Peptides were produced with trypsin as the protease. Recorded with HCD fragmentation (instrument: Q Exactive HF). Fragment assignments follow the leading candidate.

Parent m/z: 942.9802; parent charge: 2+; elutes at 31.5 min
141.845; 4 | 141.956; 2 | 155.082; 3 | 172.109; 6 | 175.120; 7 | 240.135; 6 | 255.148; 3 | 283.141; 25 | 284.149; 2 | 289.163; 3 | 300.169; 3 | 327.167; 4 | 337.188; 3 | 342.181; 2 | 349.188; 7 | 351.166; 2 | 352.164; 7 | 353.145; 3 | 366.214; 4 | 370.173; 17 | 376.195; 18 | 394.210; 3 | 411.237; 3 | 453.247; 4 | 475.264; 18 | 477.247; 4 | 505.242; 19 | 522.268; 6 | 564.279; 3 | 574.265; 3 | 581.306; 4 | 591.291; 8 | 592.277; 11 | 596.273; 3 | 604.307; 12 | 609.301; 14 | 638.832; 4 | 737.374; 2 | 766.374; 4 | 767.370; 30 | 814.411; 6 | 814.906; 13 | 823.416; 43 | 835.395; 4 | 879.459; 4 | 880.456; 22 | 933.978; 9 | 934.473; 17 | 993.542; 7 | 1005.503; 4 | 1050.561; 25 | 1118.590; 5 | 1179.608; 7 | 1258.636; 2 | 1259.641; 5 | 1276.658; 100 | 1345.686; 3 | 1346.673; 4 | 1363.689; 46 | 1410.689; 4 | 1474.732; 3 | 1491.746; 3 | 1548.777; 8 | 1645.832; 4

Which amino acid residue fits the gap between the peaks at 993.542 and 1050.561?
The distance between the peaks is 57.019, which fits the residue mass of glycine (G), 57.021.

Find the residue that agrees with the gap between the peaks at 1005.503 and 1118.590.
Delta = 113.087; match: leucine or isoleucine (L/I) (residue mass 113.084).

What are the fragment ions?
{"175.120": "y1 +R", "289.163": "y2 +N", "376.195": "y3 +S", "475.264": "y4 +V", "604.307": "y5 +E", "767.370": "y6 +Y", "880.456": "y7 +I", "993.542": "y8 +L", "1050.561": "y9 +G", "1179.608": "y10 +E", "1276.658": "y11 +P", "638.832": "y11 2+", "1363.689": "y12 +S", "1491.746": "y13 +Q", "1548.777": "y14 +G", "1645.832": "y15 +P", "823.416": "y15 2+", "240.135": "b2 +(-17.03)-QK", "337.188": "b3 +P", "394.210": "b4 +G", "522.268": "b5 +Q", "609.301": "b6 +S", "835.395": "b8 +PE", "1005.503": "b10 +GL", "1118.590": "b11 +I", "1410.689": "b13 +YE", "581.306": "y10-H2O 2+", "1258.636": "y11-H2O", "1259.641": "y11-NH3", "1345.686": "y12-H2O", "1346.673": "y12-NH3", "1474.732": "y13-NH3", "737.374": "y13-H2O 2+", "766.374": "y14-NH3 2+", "814.411": "y15-H2O 2+", "814.906": "y15-NH3 2+", "505.242": "b5-NH3", "591.291": "b6-H2O", "592.277": "b6-NH3", "366.214": "a4", "933.978": "prec-H2O 2+", "934.473": "prec-NH3 2+", "155.082": "int PG", "283.141": "int PGQ", "370.173": "int PGQS", "411.237": "int KPGQ", "596.273": "int PGQSPE"}

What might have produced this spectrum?
(-17.03)-QKPGQSPEGLIYEVSNR
Est. probability: 99%

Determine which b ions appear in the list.
b2, b3, b4, b5, b6, b8, b10, b11 and b13.